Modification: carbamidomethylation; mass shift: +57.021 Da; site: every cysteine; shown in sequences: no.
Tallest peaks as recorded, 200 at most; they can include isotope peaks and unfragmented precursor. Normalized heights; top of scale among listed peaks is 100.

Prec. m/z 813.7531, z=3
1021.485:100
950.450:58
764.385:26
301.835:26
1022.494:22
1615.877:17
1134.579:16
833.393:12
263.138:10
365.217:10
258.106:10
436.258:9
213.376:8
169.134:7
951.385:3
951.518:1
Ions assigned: 365.217 y3 +FAK | 436.258 y4 +A | 764.385 y7 +AEQ | 950.450 y9 +DA | 1021.485 y10 +A | 1134.579 y11 +I | 263.138 b2 +YV | 258.106 int(QE) | 1022.494 y10 13C
Suggested sequence: YVQEQALSTIATIADAAEQAFAK 90%
Modifications: none
Elemental formula: C108H171N27O37
Source protein: Importin N-terminal domain-containing protein (SMACR_03526, A0A8S9A677)
Protein positions: 511-533
Organism: Sordaria macrospora
Order not shown by the fragments: Y1-V2, Q3-T12, D15-A16, A17-Q19, F21-K23

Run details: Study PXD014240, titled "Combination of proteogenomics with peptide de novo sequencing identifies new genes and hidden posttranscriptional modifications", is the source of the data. Organism(s): Sordaria macrospora. Conditions of this sample: strain: R19027 (wild type); genotype: wild type; genome: PRJNA391581; material: mycelium; time: 7 days; medium: BMM liquid medium; method: trypsin digestion, pH 8. Protease: trypsin.